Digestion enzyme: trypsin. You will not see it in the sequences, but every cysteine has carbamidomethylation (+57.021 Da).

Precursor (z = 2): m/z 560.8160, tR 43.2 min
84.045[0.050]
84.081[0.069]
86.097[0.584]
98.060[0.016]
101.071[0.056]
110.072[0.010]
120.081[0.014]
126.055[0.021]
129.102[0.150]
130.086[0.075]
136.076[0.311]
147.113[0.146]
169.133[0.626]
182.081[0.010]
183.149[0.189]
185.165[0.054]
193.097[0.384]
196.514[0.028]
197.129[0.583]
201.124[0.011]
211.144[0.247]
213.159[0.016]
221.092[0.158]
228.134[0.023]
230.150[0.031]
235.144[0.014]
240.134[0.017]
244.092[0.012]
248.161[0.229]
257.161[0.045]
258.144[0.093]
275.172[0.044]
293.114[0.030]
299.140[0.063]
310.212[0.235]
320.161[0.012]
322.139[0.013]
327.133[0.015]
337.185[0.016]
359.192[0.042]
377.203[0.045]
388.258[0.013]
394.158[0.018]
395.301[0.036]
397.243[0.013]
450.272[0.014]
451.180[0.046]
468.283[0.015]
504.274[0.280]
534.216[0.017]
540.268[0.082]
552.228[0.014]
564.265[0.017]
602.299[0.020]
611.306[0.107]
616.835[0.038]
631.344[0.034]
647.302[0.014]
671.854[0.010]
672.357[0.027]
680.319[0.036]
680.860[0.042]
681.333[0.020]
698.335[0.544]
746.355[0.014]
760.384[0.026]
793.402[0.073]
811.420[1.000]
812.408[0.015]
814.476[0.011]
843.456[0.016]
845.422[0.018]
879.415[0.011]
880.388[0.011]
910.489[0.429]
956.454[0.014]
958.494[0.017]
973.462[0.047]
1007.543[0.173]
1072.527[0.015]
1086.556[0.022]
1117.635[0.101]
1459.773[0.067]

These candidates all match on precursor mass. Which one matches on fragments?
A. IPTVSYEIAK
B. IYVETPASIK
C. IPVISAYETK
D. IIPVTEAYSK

C

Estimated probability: 0.99
Assignments: immonium E-H2O at 84.045 | immonium K-NH3 at 84.081 | immonium L/I at 86.097 | y1-H2O at 129.102 | y1-NH3 at 130.086 | immonium Y at 136.076 | y1 at 147.113 | PV-CO internal at 169.133 | a2 at 183.149 | VI-CO internal at 185.165 | PV internal at 197.129 | IS internal at 201.124 | b2 at 211.144 | VI internal at 213.159 | y2-H2O at 230.150 | y2 at 248.161 | YE internal at 293.114 | b3 at 310.212 | SAY internal at 322.139 | y3-H2O at 359.192 | y3 at 377.203 | YET internal at 394.158 | PVIS internal at 397.243 | SAYE internal at 451.180 | PVISA internal at 468.283 | y9++ at 504.274 | y4 at 540.268 | y5 at 611.306 | PVISAY internal at 631.344 | y6-H2O at 680.319 | y6 at 698.335 | y7-H2O at 793.402 | y7 at 811.420 | y8 at 910.489 | y9 at 1007.543